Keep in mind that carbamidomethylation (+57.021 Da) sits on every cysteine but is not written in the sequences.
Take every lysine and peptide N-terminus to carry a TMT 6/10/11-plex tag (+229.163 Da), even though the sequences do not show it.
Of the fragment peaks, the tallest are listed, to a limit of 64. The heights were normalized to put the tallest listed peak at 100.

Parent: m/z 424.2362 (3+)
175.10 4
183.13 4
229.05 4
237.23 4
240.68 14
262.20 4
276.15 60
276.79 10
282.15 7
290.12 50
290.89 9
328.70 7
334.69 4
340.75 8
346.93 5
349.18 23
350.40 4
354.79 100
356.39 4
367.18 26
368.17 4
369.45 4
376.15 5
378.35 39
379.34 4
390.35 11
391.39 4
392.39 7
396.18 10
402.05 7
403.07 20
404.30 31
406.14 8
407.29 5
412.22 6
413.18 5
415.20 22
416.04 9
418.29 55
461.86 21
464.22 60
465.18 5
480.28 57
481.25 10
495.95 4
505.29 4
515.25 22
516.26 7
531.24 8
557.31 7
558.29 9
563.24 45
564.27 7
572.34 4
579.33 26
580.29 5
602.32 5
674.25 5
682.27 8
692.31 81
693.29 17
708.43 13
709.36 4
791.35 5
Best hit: HLVEVDSSR - very high, 99%
Modified residues: only the fixed ones
Chemical formula: C51[13C]4H92N15[15N]O18
Error: -1.0 ppm
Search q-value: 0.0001
Species: Rattus norvegicus
Measured neutral mass: 1269.687 Da
Assignments: 175.10 [y1+] | 240.68 [b2++] | 262.20 [y2+] | 282.15 [y5++] | 290.12 [b3++] | 349.18 [y3+] | 354.79 [b4++] | 367.18 [b1+] | 368.17 [b1+ 13C] | 396.18 [y7++] | 404.30 [b5++] | 418.29 [precursor-H2O+++] | 461.86 [b6++] | 464.22 [y4+] | 465.18 [y4+ 13C] | 480.28 [b2+] | 481.25 [b2+ 13C] | 505.29 [b7++] | 563.24 [y5+] | 564.27 [y5+ 13C] | 579.33 [b3+] | 580.29 [b3+ 13C] | 674.25 [y6-H2O+] | 692.31 [y6+] | 693.29 [y6+ 13C] | 708.43 [b4+] | 709.36 [b4+ 13C] | 791.35 [y7+]

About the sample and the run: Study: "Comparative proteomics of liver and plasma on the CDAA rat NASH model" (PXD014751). The sample comes from Rattus norvegicus. Sample details: strain: Han Wistar (RjHan:WI); time: 12 weeks on diet; diet: CDAA and CSAA animals mixed in one TMT plex. Digest: trypsin. For these measurements the instrument was Orbitrap Fusion Lumos and fragmentation was done by CID. Expect fragment mass errors of up to 0.5 m/z.